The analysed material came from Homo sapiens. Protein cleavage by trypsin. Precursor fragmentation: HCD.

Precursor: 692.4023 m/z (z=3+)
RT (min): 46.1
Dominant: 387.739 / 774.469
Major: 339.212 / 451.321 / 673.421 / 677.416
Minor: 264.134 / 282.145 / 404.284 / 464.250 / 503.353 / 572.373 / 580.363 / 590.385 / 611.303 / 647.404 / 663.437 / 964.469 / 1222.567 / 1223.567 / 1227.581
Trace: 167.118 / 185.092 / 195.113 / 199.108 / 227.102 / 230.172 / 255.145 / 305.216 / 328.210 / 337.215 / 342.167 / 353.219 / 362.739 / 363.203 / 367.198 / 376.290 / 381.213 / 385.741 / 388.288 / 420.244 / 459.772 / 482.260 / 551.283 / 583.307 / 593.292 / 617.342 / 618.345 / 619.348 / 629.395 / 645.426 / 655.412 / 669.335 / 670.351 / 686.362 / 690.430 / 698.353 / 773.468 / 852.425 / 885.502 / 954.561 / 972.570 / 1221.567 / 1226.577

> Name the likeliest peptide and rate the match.
[TMTpro]-VVSTPPSVTEPPEK[TMTpro]
P(correct): 99%
Alternatives: -

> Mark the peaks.
- 774.47: y4
- 387.74: y4^2
- 677.42: y3
- 339.21: y3^2
- 673.42: b4-H2O
- 451.32: y1
- 404.28: b1
- 590.39: b3
- 503.35: b2
- 580.36: y2
- 264.13: PPS-H2O internal
- 282.15: PPS internal
- 611.30: PPSVTE internal
- 572.37: b3-H2O
- 305.22: tag ion
- 376.29: a1
- 199.11: TP internal
- 381.21: PPSV internal
- 482.26: PPSVT internal
- 227.10: EP internal
- 195.11: PP internal
- 954.56: b7-H2O
- 972.57: b7
- 885.50: y5-H2O
- 185.09: PS internal
- 167.12: PP-CO internal
Likely also present: [TMTpro]-DMFPGPYPR [z=2] - b2 551.28, y6 686.36, b3 698.35, b5 852.43, y8 964.47